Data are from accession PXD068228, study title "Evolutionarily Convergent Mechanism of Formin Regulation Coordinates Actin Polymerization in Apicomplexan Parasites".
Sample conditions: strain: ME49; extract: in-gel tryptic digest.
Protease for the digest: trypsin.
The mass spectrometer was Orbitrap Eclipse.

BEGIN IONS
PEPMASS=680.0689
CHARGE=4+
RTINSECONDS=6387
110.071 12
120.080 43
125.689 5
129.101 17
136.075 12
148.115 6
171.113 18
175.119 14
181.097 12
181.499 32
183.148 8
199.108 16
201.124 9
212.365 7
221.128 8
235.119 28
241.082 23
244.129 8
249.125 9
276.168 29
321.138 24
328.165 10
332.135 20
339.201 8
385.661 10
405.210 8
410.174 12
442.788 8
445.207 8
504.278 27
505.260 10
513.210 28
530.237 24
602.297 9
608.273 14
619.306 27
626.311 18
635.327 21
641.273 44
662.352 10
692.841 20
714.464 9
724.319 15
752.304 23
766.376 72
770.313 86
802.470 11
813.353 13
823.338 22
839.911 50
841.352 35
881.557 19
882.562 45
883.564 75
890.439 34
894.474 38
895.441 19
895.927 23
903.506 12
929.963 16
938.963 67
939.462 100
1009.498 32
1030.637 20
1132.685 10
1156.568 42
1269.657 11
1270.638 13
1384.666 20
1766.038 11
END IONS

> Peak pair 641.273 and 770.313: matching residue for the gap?
Observed difference: 129.040. Matching residue: glutamate (E). Residue mass: 129.043.

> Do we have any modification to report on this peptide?
Modifications to report: none.

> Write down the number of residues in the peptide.
Residues: 22.

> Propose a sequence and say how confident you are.
HPDYQEAPTFFDLFDKFDVETR - almost certain

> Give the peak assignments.
m/z 110.071: immonium H
m/z 120.080: immonium F
m/z 136.075: immonium Y
m/z 171.113: PT-CO internal
m/z 175.119: y1
m/z 181.097: PT-H2O internal
m/z 199.108: PT internal
m/z 221.128: TF-CO internal
m/z 235.119: b2
m/z 244.129: y4-NH3^2
m/z 249.125: TF internal
m/z 276.168: y2
m/z 321.138: b5^2
m/z 332.135: b3-H2O
m/z 385.661: b6^2
m/z 405.210: y3
m/z 410.174: FFD internal
m/z 504.278: y4
m/z 513.210: b4
m/z 608.273: PTFFD internal
m/z 619.306: y5
m/z 626.311: y15^3
m/z 635.327: y10^2
m/z 641.273: b5
m/z 692.841: y11^2
m/z 752.304: b6-H2O
m/z 766.376: y6
m/z 770.313: b6
m/z 813.353: a7
m/z 823.338: b7-H2O
m/z 839.911: y13^2
m/z 841.352: b7
m/z 890.439: y14^2
m/z 894.474: y7
m/z 929.963: y15-H2O^2
m/z 938.963: y15^2
m/z 939.462: y15^2 isotope
m/z 1009.498: y8
m/z 1156.568: y9
m/z 1269.657: y10
m/z 1384.666: y11

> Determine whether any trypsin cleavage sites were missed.
It contains 1, located after K16.

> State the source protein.
Uncharacterized protein (TGME49_314480, S8ER74), residues 396 to 417.

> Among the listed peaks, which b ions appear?
b2, b4, b5, b6 and b7.